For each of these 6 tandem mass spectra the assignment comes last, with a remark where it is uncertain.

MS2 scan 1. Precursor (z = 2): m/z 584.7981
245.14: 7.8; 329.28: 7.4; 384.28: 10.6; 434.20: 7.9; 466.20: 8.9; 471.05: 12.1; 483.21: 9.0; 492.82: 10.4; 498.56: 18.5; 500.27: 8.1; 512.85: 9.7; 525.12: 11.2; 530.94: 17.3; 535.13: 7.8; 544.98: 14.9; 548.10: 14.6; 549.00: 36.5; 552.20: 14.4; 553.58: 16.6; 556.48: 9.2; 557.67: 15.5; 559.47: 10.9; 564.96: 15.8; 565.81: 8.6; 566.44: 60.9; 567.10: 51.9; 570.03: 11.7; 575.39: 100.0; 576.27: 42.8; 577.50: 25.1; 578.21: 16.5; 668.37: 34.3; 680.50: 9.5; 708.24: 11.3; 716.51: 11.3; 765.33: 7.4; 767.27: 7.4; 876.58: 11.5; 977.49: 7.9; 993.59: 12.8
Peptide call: ATGGNVHAAVDR with an M+1 precursor
Estimated confidence: firm, 99%
Competing matches: none
Calculated mass: 1166.5792 Da
Residues whose order the peaks leave open: G3-N5, H7-A8, A9-D11
Explained peaks: y(7)^2+ or b(5)-NH3 384.28; b(6)-NH3 483.21; y(10)^2+ 498.56; b(6) 500.27; y(11)^2+ 549.00; precursor-H2O^2+ 575.39; y(6) 668.37; b(8) 708.24; y(7) 767.27; y(10)-H2O 977.49; b(11) 993.59

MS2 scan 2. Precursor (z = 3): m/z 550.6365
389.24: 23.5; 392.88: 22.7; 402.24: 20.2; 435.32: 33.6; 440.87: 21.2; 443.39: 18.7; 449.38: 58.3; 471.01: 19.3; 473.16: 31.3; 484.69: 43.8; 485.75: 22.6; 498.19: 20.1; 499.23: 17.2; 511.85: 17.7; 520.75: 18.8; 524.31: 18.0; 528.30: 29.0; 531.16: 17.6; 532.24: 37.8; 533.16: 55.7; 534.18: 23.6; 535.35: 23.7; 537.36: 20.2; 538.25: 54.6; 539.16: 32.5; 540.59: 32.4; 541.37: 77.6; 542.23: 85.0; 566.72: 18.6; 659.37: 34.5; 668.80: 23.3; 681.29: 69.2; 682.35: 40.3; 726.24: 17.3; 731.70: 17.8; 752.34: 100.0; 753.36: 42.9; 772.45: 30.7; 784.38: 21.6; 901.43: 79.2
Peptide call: DKKPSEVIAEYTLR with an M+1 precursor
Estimated confidence: fair, 75%
Competing matches: none
Explained peaks: y(3) 389.24; b(7)^2+ 392.88; b(8)^2+ 449.38; b(9)^2+ 484.69; a(5) 528.30; y(5) 681.29; y(5) isotope 682.35; y(6) 752.34; y(6) isotope 753.36; b(7) 784.38

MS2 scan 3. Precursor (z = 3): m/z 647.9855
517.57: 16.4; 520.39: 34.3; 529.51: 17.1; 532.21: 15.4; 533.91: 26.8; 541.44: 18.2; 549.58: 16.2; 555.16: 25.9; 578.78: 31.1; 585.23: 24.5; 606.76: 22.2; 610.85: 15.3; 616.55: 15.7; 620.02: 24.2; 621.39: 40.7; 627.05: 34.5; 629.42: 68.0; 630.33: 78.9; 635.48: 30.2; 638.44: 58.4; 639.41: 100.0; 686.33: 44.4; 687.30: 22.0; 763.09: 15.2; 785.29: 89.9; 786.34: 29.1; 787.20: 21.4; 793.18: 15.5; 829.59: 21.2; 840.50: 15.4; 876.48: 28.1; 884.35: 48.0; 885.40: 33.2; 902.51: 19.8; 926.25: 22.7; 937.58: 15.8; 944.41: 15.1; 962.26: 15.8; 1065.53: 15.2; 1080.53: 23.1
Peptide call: HM[Oxidation]GAIDDSTLVVTSVHDK with an M+1 precursor
Estimated confidence: good, 90%
Competing matches: none
Calculated mass: 1939.9309 Da
From protein: Methenyltetrahydrofolate synthase domain-containing protein (KP509_27G024200, A0A8T2RH67)
Residues whose order the peaks leave open: M2-T9, S14-H16, D17-K18
Explained peaks: b(10)-H2O^2+ 520.39; b(10)^2+ 529.51; b(11)^2+ 578.78; y(5) 585.23; y(6) 686.33; y(6) isotope 687.30; y(7) 785.29; y(7) isotope 786.34; b(16)^2+ 840.50; y(8) 884.35; y(8) isotope 885.40; y(17)^2+ 902.51; b(9)-H2O 926.25; b(9) 944.41

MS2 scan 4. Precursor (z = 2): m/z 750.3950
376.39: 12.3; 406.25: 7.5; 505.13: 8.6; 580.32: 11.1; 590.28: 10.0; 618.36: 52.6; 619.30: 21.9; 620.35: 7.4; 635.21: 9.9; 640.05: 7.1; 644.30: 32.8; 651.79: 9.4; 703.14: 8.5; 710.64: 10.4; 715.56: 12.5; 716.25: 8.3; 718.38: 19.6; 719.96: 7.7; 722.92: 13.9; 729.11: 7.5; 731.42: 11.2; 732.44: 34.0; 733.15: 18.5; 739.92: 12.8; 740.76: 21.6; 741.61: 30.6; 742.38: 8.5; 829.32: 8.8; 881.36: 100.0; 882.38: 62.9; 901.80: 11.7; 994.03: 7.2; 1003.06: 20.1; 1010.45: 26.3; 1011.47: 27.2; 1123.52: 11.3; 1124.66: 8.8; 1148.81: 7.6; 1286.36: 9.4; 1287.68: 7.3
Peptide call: VIYLEPGQSTTYK with an M+1 precursor
Estimated confidence: fair, 80%
Competing matches: none
Explained peaks: b(3) 376.39; a(5) 590.28; b(5) 618.36; b(5) isotope 619.30; y(11)^2+ 644.30; precursor-H2O^2+ 740.76; y(8) 881.36; y(8) isotope 882.38; y(9) 1010.45; y(10) 1123.52; y(10) isotope 1124.66

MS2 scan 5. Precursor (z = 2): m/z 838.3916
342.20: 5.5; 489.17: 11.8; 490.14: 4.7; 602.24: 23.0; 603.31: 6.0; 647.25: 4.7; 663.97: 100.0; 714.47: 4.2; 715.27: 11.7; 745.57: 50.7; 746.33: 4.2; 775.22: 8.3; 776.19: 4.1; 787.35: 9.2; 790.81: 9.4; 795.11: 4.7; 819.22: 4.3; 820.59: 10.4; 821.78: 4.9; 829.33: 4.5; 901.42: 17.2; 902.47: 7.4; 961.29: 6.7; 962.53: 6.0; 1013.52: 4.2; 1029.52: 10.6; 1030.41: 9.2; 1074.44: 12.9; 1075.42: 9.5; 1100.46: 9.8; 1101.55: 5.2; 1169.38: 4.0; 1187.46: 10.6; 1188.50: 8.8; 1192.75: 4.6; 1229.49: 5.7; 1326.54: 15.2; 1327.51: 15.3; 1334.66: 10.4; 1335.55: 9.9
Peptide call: ADYPEAQWILFDAH
Estimated confidence: firm, 99%
Competing matches: none
Calculated mass: 1674.7678 Da
Precursor error: +0.5 ppm
From protein: GDSL esterase/lipase (KP509_12G049200, A0A8T2TNN8)
Termini: one end was not made by the enzyme
Residues whose order the peaks leave open: A1-D2, D12-H14
Explained peaks: y(3) 342.20; y(4) 489.17; y(4) isotope 490.14; y(5) 602.24; y(5) isotope 603.31; b(6) 647.25; y(11)^2+ 663.97; y(6) 715.27; y(12)^2+ 745.57; b(7) 775.22; b(7) isotope 776.19; precursor-H2O^2+ 829.33; y(7) 901.42; y(7) isotope 902.47; b(8) 961.29; y(8) 1029.52; b(9) 1074.44; b(9) isotope 1075.42; y(9) 1100.46; y(9) isotope 1101.55; b(10)-H2O 1169.38; b(10) 1187.46; b(10) isotope 1188.50; y(10) 1229.49; y(11) 1326.54; y(11) isotope 1327.51; b(11) 1334.66; b(11) isotope 1335.55

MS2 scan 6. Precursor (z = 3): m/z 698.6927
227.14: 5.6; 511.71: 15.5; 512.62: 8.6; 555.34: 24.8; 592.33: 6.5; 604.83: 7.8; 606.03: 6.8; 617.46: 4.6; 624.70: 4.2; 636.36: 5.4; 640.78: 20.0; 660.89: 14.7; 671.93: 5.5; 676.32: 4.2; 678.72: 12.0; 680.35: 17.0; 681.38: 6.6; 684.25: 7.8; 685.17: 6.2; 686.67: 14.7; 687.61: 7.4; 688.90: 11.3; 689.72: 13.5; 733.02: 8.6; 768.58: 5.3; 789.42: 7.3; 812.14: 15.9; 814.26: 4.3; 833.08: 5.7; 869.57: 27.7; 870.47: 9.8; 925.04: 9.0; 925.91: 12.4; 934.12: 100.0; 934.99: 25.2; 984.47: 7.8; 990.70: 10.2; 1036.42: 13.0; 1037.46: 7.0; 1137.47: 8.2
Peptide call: LLEDSQQAVSPQLSDLHGR with an M+1 precursor
Estimated confidence: firm, 99%
Competing matches: none
Calculated mass: 2092.0549 Da
From protein: AB hydrolase-1 domain-containing protein (KP509_35G011200, A0A8T2QEE3)
Residues whose order the peaks leave open: P11-L13, S14-R19
Explained peaks: b(2) 227.14; y(9)^2+ 511.71; y(10)^2+ 555.34; y(11)^2+ 604.83; y(12)^2+ 640.78; y(18)^3+ 660.89; y(6) 684.25; y(14)^2+ 768.58; y(15)^2+ 812.14; b(7) 814.26; y(16)^2+ 869.57; y(17)-H2O^2+ 925.04; y(17)^2+ 934.12; b(9) 984.47; y(18)^2+ 990.70

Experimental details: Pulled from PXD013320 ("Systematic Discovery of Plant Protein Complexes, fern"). Source species: Ceratopteris richardii. For digestion, trypsin was used. Acquisition instrument: Orbitrap Fusion. Fragment masses are of low resolution, good to about 0.5 m/z.